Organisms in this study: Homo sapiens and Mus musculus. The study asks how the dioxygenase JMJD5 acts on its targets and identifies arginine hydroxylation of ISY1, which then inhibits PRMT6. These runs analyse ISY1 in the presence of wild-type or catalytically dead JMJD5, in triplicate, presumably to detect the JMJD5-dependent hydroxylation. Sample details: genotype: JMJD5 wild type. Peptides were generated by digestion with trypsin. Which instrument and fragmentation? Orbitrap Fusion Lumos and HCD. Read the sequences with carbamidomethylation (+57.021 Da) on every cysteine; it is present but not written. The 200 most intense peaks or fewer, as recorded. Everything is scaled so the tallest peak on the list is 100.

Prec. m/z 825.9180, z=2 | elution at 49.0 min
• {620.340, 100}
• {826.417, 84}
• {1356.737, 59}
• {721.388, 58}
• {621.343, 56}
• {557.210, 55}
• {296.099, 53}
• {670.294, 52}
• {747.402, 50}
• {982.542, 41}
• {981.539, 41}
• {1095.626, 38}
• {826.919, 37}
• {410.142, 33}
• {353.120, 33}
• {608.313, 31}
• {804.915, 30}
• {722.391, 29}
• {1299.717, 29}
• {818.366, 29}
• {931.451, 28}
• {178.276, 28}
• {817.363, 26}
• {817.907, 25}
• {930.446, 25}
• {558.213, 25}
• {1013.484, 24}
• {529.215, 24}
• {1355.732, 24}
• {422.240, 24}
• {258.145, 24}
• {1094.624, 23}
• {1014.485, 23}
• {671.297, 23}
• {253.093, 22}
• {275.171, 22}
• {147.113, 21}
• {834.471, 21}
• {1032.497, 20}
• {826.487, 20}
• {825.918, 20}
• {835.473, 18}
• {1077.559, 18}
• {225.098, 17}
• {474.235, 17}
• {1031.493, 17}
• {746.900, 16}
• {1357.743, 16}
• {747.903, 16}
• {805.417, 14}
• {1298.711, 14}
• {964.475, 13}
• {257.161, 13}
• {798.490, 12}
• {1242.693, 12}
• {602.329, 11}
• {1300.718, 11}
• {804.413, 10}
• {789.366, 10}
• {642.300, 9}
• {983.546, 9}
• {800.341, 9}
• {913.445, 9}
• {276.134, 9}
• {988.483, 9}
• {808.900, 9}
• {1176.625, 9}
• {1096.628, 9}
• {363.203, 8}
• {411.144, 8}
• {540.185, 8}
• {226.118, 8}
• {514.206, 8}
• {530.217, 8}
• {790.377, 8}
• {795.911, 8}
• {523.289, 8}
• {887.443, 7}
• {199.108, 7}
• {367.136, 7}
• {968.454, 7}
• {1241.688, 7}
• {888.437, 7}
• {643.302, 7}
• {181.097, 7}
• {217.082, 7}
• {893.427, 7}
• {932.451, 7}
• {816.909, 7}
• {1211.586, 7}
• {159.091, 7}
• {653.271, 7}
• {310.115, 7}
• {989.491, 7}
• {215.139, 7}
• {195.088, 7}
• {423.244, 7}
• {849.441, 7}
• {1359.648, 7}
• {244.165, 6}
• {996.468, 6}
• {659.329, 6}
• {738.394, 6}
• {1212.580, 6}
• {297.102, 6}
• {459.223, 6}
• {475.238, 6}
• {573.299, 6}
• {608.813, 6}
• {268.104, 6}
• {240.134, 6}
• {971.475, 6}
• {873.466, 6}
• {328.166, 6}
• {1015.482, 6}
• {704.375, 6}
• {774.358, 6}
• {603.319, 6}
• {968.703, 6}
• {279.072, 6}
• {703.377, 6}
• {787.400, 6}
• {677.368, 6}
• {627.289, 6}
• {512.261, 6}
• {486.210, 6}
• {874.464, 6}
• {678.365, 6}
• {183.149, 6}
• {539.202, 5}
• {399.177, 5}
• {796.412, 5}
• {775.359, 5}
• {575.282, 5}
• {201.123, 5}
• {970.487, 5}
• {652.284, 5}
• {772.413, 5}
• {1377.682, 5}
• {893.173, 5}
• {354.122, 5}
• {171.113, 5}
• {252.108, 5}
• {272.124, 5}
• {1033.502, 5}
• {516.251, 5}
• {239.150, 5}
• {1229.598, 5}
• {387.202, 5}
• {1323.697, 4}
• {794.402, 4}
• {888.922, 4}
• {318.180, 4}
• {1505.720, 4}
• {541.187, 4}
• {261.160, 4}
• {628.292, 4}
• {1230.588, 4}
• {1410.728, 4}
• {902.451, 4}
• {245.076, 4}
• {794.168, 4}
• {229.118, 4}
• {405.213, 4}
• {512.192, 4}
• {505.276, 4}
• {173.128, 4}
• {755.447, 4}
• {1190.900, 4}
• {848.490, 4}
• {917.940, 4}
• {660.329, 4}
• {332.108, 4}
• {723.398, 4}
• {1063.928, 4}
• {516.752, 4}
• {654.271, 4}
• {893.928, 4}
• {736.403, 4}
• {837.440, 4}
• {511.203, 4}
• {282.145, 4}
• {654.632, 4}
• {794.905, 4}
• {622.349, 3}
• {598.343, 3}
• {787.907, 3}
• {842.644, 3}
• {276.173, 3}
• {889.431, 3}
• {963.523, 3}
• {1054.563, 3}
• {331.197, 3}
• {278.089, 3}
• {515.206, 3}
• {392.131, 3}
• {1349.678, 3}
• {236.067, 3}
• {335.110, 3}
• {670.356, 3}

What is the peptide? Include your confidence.
(+43.01)-DHGGFLFITPTFQK (90%)

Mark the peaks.
m/z 147.113: y1
m/z 171.113: internal TP-CO
m/z 181.097: internal TP-H2O
m/z 195.088: internal HG
m/z 199.108: internal TP
m/z 215.139: internal IT
m/z 252.108: internal HGG
m/z 257.161: y2-H2O
m/z 258.145: y2-NH3
m/z 261.160: internal FL
m/z 268.104: a2
m/z 275.171: y2
m/z 276.134: internal FQ
m/z 276.173: y2 iso1
m/z 278.089: b2-H2O
m/z 296.099: b2
m/z 297.102: b2 iso1
m/z 318.180: internal GFL
m/z 335.110: b3-H2O
m/z 353.120: b3
m/z 354.122: b3 iso1
m/z 392.131: b4-H2O
m/z 399.177: internal HGGF
m/z 405.213: y3-NH3
m/z 410.142: b4
m/z 411.144: b4 iso1
m/z 422.240: y3
m/z 423.244: y3 iso1
m/z 474.235: internal PTFQ
m/z 475.238: internal PTFQ iso1
m/z 505.276: y4-H2O
m/z 516.251: b9²⁺
m/z 516.752: b9²⁺ iso1
m/z 523.289: y4
m/z 529.215: a5
m/z 530.217: a5 iso1
m/z 539.202: b5-H2O
m/z 557.210: b5
m/z 558.213: b5 iso1
m/z 602.329: y5-H2O
m/z 603.319: y5-NH3
m/z 620.340: y5
m/z 621.343: y5 iso1
m/z 622.349: y5 iso2
m/z 642.300: a6
m/z 643.302: a6 iso1
m/z 652.284: b6-H2O
m/z 670.294: b6
m/z 671.297: b6 iso1
m/z 703.377: y6-H2O
m/z 721.388: y6
m/z 722.391: y6 iso1
m/z 723.398: y6 iso2
m/z 738.394: y13-NH3²⁺
m/z 746.900: y13²⁺
m/z 789.366: a7
m/z 790.377: a7 iso1
m/z 816.909: p-H2O²⁺
m/z 817.363: b7
m/z 825.918: p²⁺
m/z 834.471: y7
m/z 835.473: y7 iso1
m/z 902.451: a8
m/z 930.446: b8
m/z 931.451: b8 iso1
m/z 932.451: b8 iso2
m/z 963.523: y8-H2O
m/z 981.539: y8
m/z 982.542: y8 iso1
m/z 983.546: y8 iso2
m/z 1013.484: b9-H2O
m/z 1014.485: b9-H2O iso1
m/z 1015.482: b9-H2O iso2
m/z 1031.493: b9
m/z 1032.497: b9 iso1
m/z 1033.502: b9 iso2
m/z 1094.624: y9
m/z 1211.586: b11-H2O
m/z 1212.580: b11-H2O iso1
m/z 1229.598: b11
m/z 1241.688: y10
m/z 1298.711: y11
m/z 1355.732: y12

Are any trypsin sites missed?
Count: 0.